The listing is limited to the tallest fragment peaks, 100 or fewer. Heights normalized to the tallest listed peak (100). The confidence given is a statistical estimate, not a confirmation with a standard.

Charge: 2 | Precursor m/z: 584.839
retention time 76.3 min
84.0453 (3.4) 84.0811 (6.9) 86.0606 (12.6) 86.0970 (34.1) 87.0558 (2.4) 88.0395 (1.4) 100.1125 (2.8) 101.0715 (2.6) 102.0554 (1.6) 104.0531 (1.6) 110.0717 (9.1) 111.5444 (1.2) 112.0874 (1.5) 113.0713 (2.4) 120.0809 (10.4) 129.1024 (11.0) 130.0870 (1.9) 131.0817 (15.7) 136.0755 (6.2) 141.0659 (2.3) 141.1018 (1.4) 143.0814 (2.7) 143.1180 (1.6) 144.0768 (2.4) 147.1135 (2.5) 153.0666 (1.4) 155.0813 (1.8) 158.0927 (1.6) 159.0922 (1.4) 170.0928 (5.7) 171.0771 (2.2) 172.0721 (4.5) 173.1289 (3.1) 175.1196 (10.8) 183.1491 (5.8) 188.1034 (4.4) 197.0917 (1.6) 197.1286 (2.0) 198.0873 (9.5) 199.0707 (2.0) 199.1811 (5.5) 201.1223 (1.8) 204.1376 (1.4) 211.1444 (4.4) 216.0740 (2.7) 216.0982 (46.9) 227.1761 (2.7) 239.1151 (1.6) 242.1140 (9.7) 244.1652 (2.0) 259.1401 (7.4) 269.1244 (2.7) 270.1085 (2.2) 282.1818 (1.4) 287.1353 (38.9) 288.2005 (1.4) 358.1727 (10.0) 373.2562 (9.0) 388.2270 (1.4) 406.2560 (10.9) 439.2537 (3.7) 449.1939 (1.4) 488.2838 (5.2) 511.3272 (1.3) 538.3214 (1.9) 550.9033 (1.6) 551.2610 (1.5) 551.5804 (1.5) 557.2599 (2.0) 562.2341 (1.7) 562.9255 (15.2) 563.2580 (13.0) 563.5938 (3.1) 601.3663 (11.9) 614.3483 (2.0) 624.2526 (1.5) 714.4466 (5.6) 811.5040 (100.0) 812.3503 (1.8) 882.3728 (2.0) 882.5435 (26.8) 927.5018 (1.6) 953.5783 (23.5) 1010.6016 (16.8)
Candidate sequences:
1. [+57.0215]-TGAAPIIDVVR 0.80
Observed mass: 1167.663 Da
Peaks accounted for:
175.1196: y1
373.2562: y3
488.2838: y4
601.3663: y5
714.4466: y6
811.5040: y7
406.2560: y7^2+
882.5435: y8
953.5783: y9
1010.6016: y10
216.0982: b2
287.1353: b3
358.1727: b4
158.0927: y1-17
198.0873: b2-18
269.1244: b3-18
131.0817: a1
188.1034: a2
259.1401: a3
143.0814: int AA
183.1491: int PI-28
199.1811: int II-28
211.1444: int PI
227.1761: int II
282.1818: int API
439.2537: int PIID
538.3214: int PIIDV
86.0970: immonium L/I
88.0395: immonium D
112.0874: immonium R-17

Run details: Species sampled: Homo sapiens. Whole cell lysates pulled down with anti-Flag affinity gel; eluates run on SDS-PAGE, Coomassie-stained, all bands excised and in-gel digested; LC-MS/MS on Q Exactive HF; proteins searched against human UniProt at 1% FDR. The proteins underwent trypsin digestion. Fragmentation by HCD; spectra measured on Q Exactive HF.